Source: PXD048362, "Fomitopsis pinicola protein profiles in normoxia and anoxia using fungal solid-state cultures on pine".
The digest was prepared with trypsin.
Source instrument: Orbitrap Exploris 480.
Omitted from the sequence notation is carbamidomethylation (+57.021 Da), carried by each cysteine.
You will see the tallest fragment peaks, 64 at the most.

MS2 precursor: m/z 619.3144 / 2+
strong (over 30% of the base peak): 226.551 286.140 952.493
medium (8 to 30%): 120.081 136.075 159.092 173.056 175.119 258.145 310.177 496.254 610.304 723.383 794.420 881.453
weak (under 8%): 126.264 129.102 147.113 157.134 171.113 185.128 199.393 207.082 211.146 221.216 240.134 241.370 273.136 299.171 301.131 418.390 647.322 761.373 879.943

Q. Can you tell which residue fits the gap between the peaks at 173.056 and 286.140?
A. That is a gap of 113.084, so it matches leucine or isoleucine (L/I) (residue mass 113.084).

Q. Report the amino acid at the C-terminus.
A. Lysine [K].

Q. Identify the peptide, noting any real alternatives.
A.
* DGIASALNWYK	99%

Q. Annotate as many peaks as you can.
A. 147.113 = y1, 310.177 = y2, 496.254 = y3, 610.304 = y4, 723.383 = y5, 794.420 = y6, 881.453 = y7, 952.493 = y8, 173.056 = b2, 286.140 = b3, 129.102 = y1-H2O, 258.145 = a3, 157.134 = int(IA-CO), 171.113 = int(GI), 185.128 = int(IA), 273.136 = int(NW-CO), 299.171 = int(ALN), 301.131 = int(NW), 136.075 = Imm-Y, 159.092 = Imm-W

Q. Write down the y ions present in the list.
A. y1, y2, y3, y4, y5, y6, y7 and y8.

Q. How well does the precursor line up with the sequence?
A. Computed m/z 619.3142, giving +0.3 ppm error.